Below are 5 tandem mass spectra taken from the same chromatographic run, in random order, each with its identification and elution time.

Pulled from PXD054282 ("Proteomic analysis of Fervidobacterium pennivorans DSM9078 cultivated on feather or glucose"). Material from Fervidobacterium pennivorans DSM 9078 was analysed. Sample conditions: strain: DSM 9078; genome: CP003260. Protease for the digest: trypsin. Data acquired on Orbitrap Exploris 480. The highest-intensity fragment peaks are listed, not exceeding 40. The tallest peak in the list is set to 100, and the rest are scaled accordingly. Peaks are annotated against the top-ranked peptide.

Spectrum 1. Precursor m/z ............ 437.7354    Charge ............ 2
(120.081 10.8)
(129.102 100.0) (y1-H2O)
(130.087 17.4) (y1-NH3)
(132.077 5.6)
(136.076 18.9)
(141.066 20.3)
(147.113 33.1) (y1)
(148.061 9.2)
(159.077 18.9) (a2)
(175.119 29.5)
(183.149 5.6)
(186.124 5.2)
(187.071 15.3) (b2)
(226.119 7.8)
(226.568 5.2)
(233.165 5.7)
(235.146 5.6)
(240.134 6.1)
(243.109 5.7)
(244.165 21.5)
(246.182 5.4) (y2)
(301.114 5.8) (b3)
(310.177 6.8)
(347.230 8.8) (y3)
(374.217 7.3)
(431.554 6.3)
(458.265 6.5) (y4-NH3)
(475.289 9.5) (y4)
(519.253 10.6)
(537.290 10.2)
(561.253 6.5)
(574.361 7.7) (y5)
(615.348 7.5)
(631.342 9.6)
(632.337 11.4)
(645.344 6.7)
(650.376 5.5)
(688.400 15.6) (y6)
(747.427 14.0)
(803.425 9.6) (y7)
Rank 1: ADNVQTVK
How sure: 99%
Eluted at 14.6 min

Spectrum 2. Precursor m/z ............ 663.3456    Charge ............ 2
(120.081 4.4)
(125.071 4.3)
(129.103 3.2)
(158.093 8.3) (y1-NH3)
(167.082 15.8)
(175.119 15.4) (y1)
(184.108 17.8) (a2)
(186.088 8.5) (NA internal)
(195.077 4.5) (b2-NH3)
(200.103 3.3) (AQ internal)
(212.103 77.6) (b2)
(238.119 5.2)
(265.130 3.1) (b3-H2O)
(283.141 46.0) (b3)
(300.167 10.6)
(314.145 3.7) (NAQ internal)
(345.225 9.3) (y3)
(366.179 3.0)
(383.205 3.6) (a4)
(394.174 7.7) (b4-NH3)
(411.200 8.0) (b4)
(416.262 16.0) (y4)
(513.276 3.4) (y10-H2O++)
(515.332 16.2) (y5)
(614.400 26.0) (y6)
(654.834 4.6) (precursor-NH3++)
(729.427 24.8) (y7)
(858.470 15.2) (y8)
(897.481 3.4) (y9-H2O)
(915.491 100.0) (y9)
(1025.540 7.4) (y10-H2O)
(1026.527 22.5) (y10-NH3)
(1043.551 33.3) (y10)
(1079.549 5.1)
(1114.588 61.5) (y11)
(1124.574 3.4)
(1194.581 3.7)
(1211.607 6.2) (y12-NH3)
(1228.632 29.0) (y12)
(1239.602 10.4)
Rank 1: PNAQGEDVVAGIR
How sure: 99%
Eluted at 65.1 min

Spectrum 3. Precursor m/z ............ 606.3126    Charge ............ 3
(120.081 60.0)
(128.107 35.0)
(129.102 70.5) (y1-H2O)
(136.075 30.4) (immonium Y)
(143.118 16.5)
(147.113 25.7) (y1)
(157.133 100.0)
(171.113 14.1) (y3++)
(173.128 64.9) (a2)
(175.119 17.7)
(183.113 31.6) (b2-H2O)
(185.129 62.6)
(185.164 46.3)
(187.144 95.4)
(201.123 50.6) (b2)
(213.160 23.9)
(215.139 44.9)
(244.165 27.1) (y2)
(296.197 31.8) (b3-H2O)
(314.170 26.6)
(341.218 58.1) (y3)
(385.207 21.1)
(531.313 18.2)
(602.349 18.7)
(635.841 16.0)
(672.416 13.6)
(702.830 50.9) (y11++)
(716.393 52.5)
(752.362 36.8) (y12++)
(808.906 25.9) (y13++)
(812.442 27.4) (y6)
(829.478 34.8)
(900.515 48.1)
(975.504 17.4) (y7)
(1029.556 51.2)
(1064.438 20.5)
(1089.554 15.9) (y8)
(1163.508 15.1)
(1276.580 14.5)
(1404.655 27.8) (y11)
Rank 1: VTLVAN[Deamidated]ENYWREPPK
How sure: 90%
Next best: VTLVANEN[Deamidated]YWREPPK, 5%
Eluted at 58.0 min

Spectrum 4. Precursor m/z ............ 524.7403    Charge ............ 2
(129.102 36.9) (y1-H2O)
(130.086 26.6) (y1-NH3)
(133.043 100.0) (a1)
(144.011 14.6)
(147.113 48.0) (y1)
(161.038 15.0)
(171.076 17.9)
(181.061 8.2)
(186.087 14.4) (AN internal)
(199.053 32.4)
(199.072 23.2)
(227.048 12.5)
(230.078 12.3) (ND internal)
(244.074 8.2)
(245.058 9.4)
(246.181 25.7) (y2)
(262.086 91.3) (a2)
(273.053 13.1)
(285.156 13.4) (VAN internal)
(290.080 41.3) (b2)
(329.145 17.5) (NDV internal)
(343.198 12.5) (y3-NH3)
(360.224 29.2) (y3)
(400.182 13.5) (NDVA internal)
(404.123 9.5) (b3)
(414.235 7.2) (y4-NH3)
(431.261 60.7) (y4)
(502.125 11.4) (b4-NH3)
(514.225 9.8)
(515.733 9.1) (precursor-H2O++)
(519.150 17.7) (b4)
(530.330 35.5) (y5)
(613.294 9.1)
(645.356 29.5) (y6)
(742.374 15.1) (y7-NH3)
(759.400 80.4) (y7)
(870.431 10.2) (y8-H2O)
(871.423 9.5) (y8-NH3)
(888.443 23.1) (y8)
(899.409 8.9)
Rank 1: C[Carbamidomethyl]ENDVANVK
How sure: 99%
Eluted at 35.6 min

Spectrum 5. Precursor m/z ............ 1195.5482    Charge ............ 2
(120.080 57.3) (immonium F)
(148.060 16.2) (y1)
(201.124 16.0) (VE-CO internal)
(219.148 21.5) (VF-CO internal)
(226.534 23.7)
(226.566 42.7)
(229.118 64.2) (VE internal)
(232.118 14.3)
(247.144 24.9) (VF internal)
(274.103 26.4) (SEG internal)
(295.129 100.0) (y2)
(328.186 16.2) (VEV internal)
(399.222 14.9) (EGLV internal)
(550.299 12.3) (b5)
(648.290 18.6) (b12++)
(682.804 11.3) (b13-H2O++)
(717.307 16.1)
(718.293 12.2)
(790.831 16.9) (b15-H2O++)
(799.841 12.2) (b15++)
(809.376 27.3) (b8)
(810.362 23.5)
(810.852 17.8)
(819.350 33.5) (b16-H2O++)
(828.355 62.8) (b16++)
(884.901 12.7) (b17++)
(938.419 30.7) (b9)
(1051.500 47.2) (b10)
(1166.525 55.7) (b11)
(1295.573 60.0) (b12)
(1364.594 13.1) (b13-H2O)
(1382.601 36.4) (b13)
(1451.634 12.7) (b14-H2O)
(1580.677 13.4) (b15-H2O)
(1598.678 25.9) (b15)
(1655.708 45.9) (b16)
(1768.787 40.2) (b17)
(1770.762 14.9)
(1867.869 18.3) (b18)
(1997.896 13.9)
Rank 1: AIVEHGSDELDESSEGLVEVFE
How sure: 99%
Eluted at 89.9 min